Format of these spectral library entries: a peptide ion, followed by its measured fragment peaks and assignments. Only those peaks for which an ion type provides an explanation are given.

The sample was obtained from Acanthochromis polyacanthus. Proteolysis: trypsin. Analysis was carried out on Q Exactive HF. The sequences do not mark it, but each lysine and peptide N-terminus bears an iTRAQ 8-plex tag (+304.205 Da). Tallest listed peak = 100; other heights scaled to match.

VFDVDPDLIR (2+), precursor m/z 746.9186
BEGIN PEAKS
[1092.540, 4.65] = b7
[1089.552, 10.91] = y9
[942.492, 1.66] = y8
[880.470, 18.41] = b5
[827.460, 6.59] = y7
[765.443, 1.75] = b4
[666.372, 12.93] = b3
[613.366, 100.00] = y5
[596.340, 5.53] = y5-NH3
[551.345, 5.03] = b2
[523.352, 1.54] = a2
[404.279, 35.13] = b1
[401.287, 37.96] = y3
[376.285, 6.84] = a1
[326.171, 7.67] = int PDL
[305.210, 9.43] = intact tag
[288.203, 1.92] = y2
[271.176, 2.18] = y2-NH3
[227.175, 2.12] = int LI
[213.087, 4.90] = int DP
[175.119, 35.03] = y1
END PEAKS
Probability: 99%

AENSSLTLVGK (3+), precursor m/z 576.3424
BEGIN PEAKS
[1007.538, 13.93] = b7
[989.512, 34.36] = b7-H2O
[906.481, 13.48] = b6
[821.535, 5.96] = y5
[793.389, 23.82] = b5
[775.383, 20.55] = b5-H2O
[720.482, 8.24] = y4
[706.365, 13.13] = b4
[688.352, 5.68] = b4-H2O
[619.333, 12.45] = b3
[607.404, 53.13] = y3
[508.336, 100.00] = y2
[505.285, 14.18] = b2
[451.315, 51.27] = y1
[376.245, 18.68] = b1
[305.208, 29.10] = intact tag
[102.055, 9.85] = Imm-E
END PEAKS
Probability: 99%

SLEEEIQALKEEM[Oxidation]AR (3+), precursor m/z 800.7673
BEGIN PEAKS
[1133.600, 25.21] = b7
[1132.656, 9.04] = y7-CH4SO
[1083.564, 8.39] = y6
[1019.576, 26.10] = y6-CH4SO
[1005.534, 38.82] = b6
[892.453, 100.00] = b5
[779.766, 17.26] = p-CH4SO+++ iso1
[779.432, 9.14] = p-CH4SO+++
[763.413, 38.41] = b4
[651.276, 25.90] = y5
[634.372, 48.75] = b3
[587.277, 26.81] = y5-CH4SO
[522.233, 21.83] = y4
[505.324, 30.31] = b2
[458.237, 23.11] = y4-CH4SO
[393.191, 18.69] = y3
[392.244, 63.16] = b1
[329.192, 37.53] = y3-CH4SO
[305.210, 47.72] = intact tag
[246.156, 19.12] = y2
[175.119, 81.17] = y1
[112.088, 8.32] = Imm-R-NH3
[102.056, 44.71] = Imm-E
[101.071, 31.94] = Imm-Q
END PEAKS
Probability: 99%

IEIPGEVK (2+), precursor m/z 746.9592
BEGIN PEAKS
[1075.627, 11.00] = y7
[946.587, 10.92] = y6
[943.543, 6.76] = b6
[833.502, 76.81] = y5
[736.454, 7.48] = y4
[660.422, 64.07] = b3
[632.426, 14.39] = a3
[550.385, 13.71] = y2
[547.338, 100.00] = b2
[519.344, 11.81] = a2
[451.316, 50.06] = y1
[418.295, 67.22] = b1
[390.300, 14.17] = a1
[383.194, 9.20] = int PGEV
[305.211, 39.55] = intact tag
[284.123, 7.90] = int PGE
END PEAKS
Probability: 99%

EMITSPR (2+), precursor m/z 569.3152
BEGIN PEAKS
[779.418, 7.35] = b4
[704.378, 56.85] = y6
[678.377, 24.25] = b3
[650.376, 6.78] = a3
[573.332, 9.12] = y5
[565.291, 39.32] = b2
[460.252, 25.44] = y4
[434.252, 65.25] = b1
[359.205, 9.54] = y3
[342.177, 10.39] = y3-NH3
[305.211, 24.14] = intact tag
[272.172, 34.36] = y2
[255.145, 100.00] = y2-NH3
[175.119, 87.19] = y1
[158.093, 14.82] = y1-NH3
[112.087, 24.34] = Imm-R-NH3
[104.053, 7.23] = Imm-M
END PEAKS
Probability: 99%

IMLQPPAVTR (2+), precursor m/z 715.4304
BEGIN PEAKS
[1012.556, 83.74] = y9
[881.523, 23.79] = y8
[790.475, 25.80] = b4
[768.438, 16.60] = y7
[662.418, 18.23] = b3
[640.378, 61.89] = y6
[623.352, 25.05] = y6-NH3
[549.335, 32.29] = b2
[418.294, 100.00] = b1
[390.302, 21.12] = a1
[365.216, 14.50] = int PPAV
[305.210, 52.64] = intact tag
[276.166, 11.56] = y2
[266.150, 5.62] = int PPA
[175.119, 74.00] = y1
[158.092, 5.87] = y1-NH3
[112.087, 9.85] = Imm-R-NH3
[101.071, 10.27] = Imm-Q
END PEAKS
Probability: 99%